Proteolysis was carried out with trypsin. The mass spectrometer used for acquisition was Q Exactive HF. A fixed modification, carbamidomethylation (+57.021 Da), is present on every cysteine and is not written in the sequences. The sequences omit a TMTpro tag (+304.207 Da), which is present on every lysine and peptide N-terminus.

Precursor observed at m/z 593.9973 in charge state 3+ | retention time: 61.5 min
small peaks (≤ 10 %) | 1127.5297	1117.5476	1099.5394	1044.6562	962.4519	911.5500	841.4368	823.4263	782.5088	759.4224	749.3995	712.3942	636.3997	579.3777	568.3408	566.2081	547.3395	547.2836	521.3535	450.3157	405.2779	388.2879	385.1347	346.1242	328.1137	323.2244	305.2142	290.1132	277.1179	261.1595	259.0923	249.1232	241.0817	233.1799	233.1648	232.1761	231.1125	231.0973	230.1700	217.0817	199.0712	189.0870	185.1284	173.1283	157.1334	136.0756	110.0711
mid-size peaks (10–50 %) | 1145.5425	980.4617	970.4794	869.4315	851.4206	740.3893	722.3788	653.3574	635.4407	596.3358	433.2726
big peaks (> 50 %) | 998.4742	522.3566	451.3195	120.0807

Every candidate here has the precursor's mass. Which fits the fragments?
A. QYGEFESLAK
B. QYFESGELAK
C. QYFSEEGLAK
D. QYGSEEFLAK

Answer: D
Totals of matched b and y ions: 7 for A, 6 for B, 6 for C and 12 for D.

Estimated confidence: 99%
Peaks accounted for:
immonium F: 120.0807
immonium Y: 136.0756
internal-LA-CO: 157.1334
internal-LA: 185.1284
internal-SE-CO: 189.0870
internal-SE-H2O: 199.0712
internal-SE: 217.0817
internal-EE-CO: 231.0973
internal-FL-CO: 233.1648
internal-EE-H2O: 241.0817
internal-EF-CO: 249.1232
internal-EE: 259.0923
internal-FL: 261.1595
internal-EF: 277.1179
intact tag: 305.2142
internal-SEE-H2O: 328.1137
internal-SEE: 346.1242
a1: 405.2779
b1: 433.2726
y1: 451.3195
y2: 522.3566
a2: 568.3408
b2: 596.3358
y3: 635.4407
b3: 653.3574
a4: 712.3942
b4-H2O: 722.3788
b4: 740.3893
y4: 782.5088
a5: 841.4368
b5-H2O: 851.4206
b5: 869.4315
y5: 911.5500
a6: 970.4794
b6-H2O: 980.4617
b6: 998.4742
a7: 1117.5476
b7-H2O: 1127.5297
b7: 1145.5425